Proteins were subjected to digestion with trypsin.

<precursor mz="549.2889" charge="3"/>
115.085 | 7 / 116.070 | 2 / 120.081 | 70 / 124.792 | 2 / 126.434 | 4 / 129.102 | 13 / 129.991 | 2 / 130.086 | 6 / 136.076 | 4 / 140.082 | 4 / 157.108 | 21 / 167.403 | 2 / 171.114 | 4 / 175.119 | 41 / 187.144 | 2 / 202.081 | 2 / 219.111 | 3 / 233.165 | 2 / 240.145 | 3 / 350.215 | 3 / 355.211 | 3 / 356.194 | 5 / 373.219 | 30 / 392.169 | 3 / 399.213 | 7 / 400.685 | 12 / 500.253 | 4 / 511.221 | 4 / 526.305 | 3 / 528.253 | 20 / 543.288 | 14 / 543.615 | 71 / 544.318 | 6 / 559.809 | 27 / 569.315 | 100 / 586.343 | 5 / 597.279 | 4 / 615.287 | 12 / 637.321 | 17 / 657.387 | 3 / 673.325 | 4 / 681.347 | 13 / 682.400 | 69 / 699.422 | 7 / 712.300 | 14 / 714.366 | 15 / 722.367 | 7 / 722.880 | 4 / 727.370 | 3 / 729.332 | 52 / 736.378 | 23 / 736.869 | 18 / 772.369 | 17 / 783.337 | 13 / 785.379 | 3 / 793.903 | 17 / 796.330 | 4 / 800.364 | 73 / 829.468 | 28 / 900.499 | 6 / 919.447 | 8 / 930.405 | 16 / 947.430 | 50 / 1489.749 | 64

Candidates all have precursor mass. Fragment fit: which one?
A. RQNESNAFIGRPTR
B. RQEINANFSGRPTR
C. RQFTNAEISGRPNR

Candidate A, RQNESNAFIGRPTR. Per candidate, the matched b and y ions number 17 for A, 7 for B and 4 for C.

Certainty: 0.99
Ion assignments: 569.32 = y5-17, 800.36 = b7, 543.62 = p-17^3+, 120.08 = imm(F), 682.40 = y6-17, 1489.75 = y13, 729.33 = b6, 947.43 = b8, 175.12 = y1, 373.22 = y3, 829.47 = y7-17, 559.81 = y10^2+, 736.38 = b13^2+, 157.11 = y1-18, 528.25 = b4, 736.87 = y13-17^2+, 637.32 = b11^2+, 772.37 = a7, 930.41 = b8-17, 712.30 = b6-17, 543.29 = p-18^3+, 783.34 = b7-17, 681.35 = y12^2+, 400.69 = b7^2+, 615.29 = b5, 399.21 = b3, 699.42 = y6, 900.50 = y8-17, 586.34 = y5, 356.19 = y3-17, 597.28 = b5-18, 171.11 = int(IG), 511.22 = b4-17, 727.37 = b13-18^2+, 355.21 = y3-18, 350.22 = y6^2+, 392.17 = b7-17^2+, 219.11 = int(AF), 202.08 = int(SN)